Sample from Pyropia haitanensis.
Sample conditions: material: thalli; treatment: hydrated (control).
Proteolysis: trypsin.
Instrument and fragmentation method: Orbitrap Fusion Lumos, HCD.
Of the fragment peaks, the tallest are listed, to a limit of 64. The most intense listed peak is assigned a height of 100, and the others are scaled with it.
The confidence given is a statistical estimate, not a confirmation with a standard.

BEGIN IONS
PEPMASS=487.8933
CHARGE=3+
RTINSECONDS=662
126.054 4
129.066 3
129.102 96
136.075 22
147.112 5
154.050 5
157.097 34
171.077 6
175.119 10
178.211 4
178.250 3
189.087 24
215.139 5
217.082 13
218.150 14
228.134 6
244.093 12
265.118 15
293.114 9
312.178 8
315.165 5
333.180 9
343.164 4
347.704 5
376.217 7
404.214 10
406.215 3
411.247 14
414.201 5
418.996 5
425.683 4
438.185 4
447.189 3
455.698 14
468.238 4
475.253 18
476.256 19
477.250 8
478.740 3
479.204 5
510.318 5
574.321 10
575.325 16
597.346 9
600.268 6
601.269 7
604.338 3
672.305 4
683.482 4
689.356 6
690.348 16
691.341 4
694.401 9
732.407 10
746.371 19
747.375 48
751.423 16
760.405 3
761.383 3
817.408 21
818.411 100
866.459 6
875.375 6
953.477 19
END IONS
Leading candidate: SEYESDGPSVVHR
Chance of being right: 99%
Modified residues: none; Chemical formula: C61H92N18O24; Mass error: +3.3 ppm; Explained intensity: 22%; Backbone bonds with an ion: 10 of 12; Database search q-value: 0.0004; Measured neutral mass: 1460.658 Da; Residues whose order the peaks leave open: S1-E2, Y3-E4
Peak annotations: Imm-Y 136.075; y1 175.119; a2 189.087; b2 217.082; y2 312.178; y6++ 347.704; y7++ 376.217; y3 411.247; y9-H2O++ 468.238; y9++ 477.250; y4 510.318; y5 597.346; y6 694.401; y7 751.423; y8 866.459; y9 953.477